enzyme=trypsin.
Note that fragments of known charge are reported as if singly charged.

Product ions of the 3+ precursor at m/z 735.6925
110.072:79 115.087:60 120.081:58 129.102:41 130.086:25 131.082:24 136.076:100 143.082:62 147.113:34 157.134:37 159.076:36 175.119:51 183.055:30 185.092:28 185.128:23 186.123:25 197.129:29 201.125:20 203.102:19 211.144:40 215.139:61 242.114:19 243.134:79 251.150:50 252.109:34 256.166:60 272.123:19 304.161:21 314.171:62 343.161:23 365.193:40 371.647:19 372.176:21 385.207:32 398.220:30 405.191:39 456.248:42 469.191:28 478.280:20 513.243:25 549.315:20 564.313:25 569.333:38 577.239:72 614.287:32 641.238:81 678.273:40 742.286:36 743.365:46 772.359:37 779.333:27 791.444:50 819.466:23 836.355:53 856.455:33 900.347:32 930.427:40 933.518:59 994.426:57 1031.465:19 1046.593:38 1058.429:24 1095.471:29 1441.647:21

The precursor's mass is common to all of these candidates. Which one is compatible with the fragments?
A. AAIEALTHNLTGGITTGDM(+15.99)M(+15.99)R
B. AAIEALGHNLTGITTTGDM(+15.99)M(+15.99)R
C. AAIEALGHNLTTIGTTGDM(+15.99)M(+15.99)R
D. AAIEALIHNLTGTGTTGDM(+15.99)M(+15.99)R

Select D (AAIEALIHNLTGTGTTGDM(+15.99)M(+15.99)R). Matched b and y ions per candidate: 10 for A, 10 for B, 11 for C and 15 for D.

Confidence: firm, 99%
Fragment annotation: 110.07 = imm H | 115.09 = a2+ | 143.08 = b2+ | 175.12 = y1+ | 256.17 = b3+ | 314.17 = int AIE | 365.19 = int IHN | 371.65 = y6++ | 385.21 = b4+ | 405.19 = y3-CH4SO+ | 456.25 = b5+ | 469.19 = y3+ | 478.28 = int LIHN | 569.33 = b6+ | 577.24 = y5-CH4SO+ | 641.24 = y5+ | 742.29 = y6+ | 779.33 = y7-CH4SO+ | 819.47 = b8+ | 836.36 = y8-CH4SO+ | 900.35 = y8+ | 933.52 = b9+ | 994.43 = y10-CH4SO+ | 1046.59 = b10+ | 1058.43 = y10+ | 1095.47 = y11-CH4SO+